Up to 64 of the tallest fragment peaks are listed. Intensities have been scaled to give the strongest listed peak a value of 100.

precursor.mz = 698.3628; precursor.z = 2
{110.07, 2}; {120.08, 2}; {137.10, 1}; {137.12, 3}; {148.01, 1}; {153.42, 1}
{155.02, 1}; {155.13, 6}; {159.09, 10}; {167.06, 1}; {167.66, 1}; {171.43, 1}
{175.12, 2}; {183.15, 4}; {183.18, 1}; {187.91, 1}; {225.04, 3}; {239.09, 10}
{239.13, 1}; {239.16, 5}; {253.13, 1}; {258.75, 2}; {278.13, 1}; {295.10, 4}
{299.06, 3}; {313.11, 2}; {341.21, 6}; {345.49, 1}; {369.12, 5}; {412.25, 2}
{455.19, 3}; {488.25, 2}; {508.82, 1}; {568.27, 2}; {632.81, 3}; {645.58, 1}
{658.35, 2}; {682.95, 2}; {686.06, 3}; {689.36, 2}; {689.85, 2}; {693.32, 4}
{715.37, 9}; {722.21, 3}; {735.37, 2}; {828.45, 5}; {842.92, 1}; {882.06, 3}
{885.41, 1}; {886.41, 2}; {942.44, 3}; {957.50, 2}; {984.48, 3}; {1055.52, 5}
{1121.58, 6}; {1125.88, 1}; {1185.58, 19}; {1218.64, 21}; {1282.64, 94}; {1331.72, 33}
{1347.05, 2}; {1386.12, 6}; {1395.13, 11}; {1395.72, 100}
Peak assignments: 155.13 is y1, 341.21 is y2, 412.25 is y3, 658.35 is y5, 715.37 is y6, 828.45 is y7, 957.50 is y8, 1185.58 is y11, 1282.64 is y12, 568.27 is b6, 885.41 is b9, 984.48 is b10, 1055.52 is b11, 137.12 is y1-H2O, 1121.58 is y11-CH4SO, 1218.64 is y12-CH4SO, 632.81 is y12-H2O²⁺, 183.15 is a2, 689.36 is parent-H2O²⁺, 689.85 is parent-NH3²⁺, 1395.72 is parent, 455.19 is int. PGGNE, 159.09 is Imm-W
Peptide call: LPGGNEIGM[+15.9949]VAWK[+8.0142]
Chance of being right: 99%
Lower-ranked matches: n/a
Precursor mass error: +0.2 ppm; Intensity explained: 70%; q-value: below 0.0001; Protein: Acetyl-CoA carboxylase 1 (ACACA, Q13085); Residues: 1651-1663; Species: Homo sapiens; Observed mass: 1394.711 Da

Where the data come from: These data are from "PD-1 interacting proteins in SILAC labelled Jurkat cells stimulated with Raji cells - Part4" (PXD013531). Organism of origin: Homo sapiens. Cleavage enzyme: trypsin. Acquisition was done on Orbitrap Fusion Lumos. The peak lists were processed by MaxQuant, which moves fragments of known charge to their 1+ m/z.